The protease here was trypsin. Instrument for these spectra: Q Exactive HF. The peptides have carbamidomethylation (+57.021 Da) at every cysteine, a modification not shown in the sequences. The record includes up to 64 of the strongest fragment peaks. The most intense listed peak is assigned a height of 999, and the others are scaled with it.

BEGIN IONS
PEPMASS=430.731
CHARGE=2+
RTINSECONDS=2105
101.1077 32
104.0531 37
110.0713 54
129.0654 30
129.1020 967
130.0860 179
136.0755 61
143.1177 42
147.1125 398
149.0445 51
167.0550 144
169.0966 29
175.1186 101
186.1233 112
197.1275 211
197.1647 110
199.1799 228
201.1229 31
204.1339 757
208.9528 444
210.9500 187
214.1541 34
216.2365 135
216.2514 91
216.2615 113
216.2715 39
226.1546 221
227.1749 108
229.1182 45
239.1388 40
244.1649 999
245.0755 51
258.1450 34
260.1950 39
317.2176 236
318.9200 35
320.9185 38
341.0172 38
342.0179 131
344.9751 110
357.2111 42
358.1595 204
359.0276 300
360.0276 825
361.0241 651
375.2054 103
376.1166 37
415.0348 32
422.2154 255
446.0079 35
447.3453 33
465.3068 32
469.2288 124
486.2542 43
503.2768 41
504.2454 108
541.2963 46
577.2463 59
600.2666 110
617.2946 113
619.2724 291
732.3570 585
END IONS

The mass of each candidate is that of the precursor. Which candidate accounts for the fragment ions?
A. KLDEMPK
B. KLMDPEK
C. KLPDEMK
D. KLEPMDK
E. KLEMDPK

(A)
Counting the matched b and y ions gives 9 for A, 3 for B, 3 for C, 3 for D and 5 for E.

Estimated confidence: almost certain, 99%
Annotated peaks: 244.1649 = y2 | 129.1020 = y1-H2O | 732.3570 = y6 | 147.1125 = y1 | 619.2724 = y5 | 422.2154 = precursor-NH3++ | 226.1546 = y2-H2O | 358.1595 = int(LDE) | 130.0860 = y1-NH3 | 469.2288 = b4-NH3 | 617.2946 = b5 | 600.2666 = b5-NH3 | 504.2454 = y4 | 375.2054 = y3 | 486.2542 = b4 | 357.2111 = b3 | 376.1166 = int(DEM) | 104.0531 = imm. M | 101.1077 = a1